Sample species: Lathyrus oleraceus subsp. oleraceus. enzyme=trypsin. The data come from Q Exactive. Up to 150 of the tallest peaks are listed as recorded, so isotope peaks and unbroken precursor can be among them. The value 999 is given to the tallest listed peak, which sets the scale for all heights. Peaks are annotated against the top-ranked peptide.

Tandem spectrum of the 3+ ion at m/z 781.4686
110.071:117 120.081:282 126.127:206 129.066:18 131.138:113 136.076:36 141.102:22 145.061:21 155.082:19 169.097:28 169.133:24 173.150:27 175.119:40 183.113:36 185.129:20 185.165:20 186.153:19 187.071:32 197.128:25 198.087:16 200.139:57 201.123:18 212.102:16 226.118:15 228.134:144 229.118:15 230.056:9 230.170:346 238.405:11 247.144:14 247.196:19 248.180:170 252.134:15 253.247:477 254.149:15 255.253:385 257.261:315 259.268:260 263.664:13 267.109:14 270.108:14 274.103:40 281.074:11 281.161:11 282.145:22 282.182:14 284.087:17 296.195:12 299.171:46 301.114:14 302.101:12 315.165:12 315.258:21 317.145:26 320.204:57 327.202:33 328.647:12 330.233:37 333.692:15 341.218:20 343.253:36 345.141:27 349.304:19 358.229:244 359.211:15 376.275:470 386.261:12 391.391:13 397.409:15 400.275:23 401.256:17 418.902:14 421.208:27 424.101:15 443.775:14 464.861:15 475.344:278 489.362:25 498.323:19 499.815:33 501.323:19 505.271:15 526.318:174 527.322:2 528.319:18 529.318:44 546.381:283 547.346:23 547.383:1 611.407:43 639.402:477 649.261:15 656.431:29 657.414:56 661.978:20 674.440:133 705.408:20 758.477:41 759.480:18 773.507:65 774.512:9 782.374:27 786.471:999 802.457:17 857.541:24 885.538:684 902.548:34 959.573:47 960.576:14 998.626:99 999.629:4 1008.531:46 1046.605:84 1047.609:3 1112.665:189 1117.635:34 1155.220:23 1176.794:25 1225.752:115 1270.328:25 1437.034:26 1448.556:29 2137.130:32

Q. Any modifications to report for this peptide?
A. Yes, it bears a TMT 6/10/11-plex tag on the N-terminus and a TMT 6/10/11-plex tag on K18.

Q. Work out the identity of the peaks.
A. 376.275 y1 +K(+229.16), 475.344 y2 +V, 546.381 y3 +A, 674.440 y4 +Q, 773.507 y5 +V, 902.548 y6 +E, 959.573 y7 +G, 1046.605 y8 +S, 1117.635 y9 +A, 358.229 b1 +(+229.16)-Q, 526.318 b3 +PA, 639.402 b4 +L, 786.471 b5 +F, 885.538 b6 +V, 998.626 b7 +I, 1112.665 b8 +N, 1225.752 b9 +I, 656.431 y4-H2O, 657.414 y4-NH3, 330.233 a1, 498.323 a3, 611.407 a4, 758.477 a5, 857.541 a6, 141.102 internal PA-CO, 145.061 internal SG, 169.097 internal PA, 185.129 internal AL, 187.071 internal GE, 200.139 internal IN-CO, 201.123 internal EV-CO, 228.134 internal IN, 229.118 internal EV, 247.144 internal FV, 274.103 internal SGE, 282.182 internal PAL, 299.171 internal NIA, 327.202 internal VIN, 341.218 internal INI, 345.141 internal ASGE, 528.319 internal PALFV, 120.081 imm. F, 230.170 cleaved tag, 126.127 reporter, 131.138 reporter, 527.322 b3 13C, 547.383 y3 13C, 759.480 a5 13C, 774.512 y5 13C, 960.576 y7 13C, 999.629 b7 13C, 1047.609 y8 13C

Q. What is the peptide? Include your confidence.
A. (+229.16)-QPALFVINIASGEVQAVK(+229.16)
Match probability: 99%
Competing matches: n/a

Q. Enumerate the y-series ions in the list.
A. y1, y2, y3, y4, y5, y6, y7, y8 and y9.